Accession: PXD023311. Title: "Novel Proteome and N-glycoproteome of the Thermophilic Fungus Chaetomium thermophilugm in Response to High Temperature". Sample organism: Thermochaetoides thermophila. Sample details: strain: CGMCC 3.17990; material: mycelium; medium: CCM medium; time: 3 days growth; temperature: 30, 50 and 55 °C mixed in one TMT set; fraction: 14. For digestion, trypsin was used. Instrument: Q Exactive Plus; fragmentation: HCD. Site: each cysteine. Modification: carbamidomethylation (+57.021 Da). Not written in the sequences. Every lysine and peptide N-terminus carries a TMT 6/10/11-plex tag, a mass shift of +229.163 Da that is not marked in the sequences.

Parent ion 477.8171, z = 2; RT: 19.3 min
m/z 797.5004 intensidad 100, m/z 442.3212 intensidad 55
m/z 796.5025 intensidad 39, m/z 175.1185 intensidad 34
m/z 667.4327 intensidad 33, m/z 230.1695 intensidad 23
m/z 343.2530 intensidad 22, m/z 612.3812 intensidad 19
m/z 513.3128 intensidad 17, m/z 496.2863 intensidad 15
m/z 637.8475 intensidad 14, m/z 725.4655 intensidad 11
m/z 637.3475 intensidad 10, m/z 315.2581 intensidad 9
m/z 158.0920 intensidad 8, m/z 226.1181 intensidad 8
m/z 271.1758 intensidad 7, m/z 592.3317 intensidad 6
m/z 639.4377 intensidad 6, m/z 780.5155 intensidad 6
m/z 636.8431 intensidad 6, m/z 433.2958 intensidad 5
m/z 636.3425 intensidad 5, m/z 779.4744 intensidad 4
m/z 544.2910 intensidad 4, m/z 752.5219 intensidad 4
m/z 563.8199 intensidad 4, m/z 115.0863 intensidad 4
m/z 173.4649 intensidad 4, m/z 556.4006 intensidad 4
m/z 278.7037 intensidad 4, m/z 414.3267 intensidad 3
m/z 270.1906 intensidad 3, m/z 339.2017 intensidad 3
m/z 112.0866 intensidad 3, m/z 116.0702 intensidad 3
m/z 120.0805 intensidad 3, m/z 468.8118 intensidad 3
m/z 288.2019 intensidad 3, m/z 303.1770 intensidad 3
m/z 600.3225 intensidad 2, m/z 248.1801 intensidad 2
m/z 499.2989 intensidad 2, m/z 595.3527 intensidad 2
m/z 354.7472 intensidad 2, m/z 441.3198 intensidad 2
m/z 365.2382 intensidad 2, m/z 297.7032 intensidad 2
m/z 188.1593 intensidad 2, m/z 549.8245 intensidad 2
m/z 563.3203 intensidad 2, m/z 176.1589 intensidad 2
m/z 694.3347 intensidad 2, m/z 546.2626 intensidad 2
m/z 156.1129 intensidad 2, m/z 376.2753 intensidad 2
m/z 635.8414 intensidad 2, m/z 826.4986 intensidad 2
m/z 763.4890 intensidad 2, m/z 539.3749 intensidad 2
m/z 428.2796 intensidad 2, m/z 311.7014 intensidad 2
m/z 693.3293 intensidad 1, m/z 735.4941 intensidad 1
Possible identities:
- LVPAGIR, 60%
- LVPAIGR, 15%
Peak identities, assuming the first:
ion	m/z
imm R-NH3	112.0866
y(1)-NH3	158.0920
y(1)	175.1185
int. PAG	226.1181
cleaved tag	230.1695
y(2)-H2O	270.1906
y(2)-NH3	271.1758
y(2)	288.2019
a(1)	315.2581
int. PAGI	339.2017
b(1)	343.2530
a(2)	414.3267
b(2)	442.3212
prec-H2O 2+	468.8118
y(5)-NH3	496.2863
y(5)	513.3128
b(3)	539.3749
y(6)-NH3	595.3527
y(6)	612.3812
a(5)	639.4377
b(5)	667.4327
a(6)	752.5219
b(6)	780.5155